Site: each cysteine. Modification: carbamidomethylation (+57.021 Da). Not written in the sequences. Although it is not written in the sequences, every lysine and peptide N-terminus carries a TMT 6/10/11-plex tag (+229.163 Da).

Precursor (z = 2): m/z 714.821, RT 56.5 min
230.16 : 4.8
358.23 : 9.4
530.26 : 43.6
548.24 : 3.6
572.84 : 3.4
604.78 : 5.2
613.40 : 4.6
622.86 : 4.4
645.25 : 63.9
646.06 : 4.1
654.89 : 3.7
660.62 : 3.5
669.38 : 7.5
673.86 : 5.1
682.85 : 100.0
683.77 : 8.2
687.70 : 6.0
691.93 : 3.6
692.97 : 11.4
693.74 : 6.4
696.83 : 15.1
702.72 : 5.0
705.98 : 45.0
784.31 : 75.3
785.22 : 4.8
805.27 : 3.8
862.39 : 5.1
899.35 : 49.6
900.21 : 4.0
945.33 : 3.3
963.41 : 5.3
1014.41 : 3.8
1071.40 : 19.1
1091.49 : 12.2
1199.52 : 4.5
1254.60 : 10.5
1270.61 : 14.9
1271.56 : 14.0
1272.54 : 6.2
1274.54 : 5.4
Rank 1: QGN[+0.9840]DCGTQYR
Match probability: 0.99
Calculated mass: 1427.6302 Da
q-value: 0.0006
Protein: Mitochondrial peptide methionine sulfoxide reductase (Msra, Q923M1)
Protein's organism: Rattus norvegicus
Measured neutral mass: 1427.627 Da
Assigned peaks:
* 784.31 = y6
* 645.25 = b4
* 899.35 = y7
* 705.98 = precursor-H2O^2
* 530.26 = b3
* 1071.40 = y9
* 1091.49 = b8
* 1254.60 = b9
* 358.23 = b1
* 963.41 = b7
* 862.39 = b6
* 785.22 = y6 13C
* 646.06 = b4 13C
* 900.21 = y7 13C
* 1014.41 = y8
* 805.27 = b5
* 945.33 = b7-H2O

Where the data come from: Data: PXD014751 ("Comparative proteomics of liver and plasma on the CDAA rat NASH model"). Species sampled: Rattus norvegicus. Sample conditions: strain: Han Wistar (RjHan:WI); time: 12 weeks on diet; diet: CDAA and CSAA animals mixed in one TMT plex. Protein digestion was performed with trypsin. Spectra from Orbitrap Fusion Lumos, fragmentation method CID. Fragment tolerance: 0.5 m/z.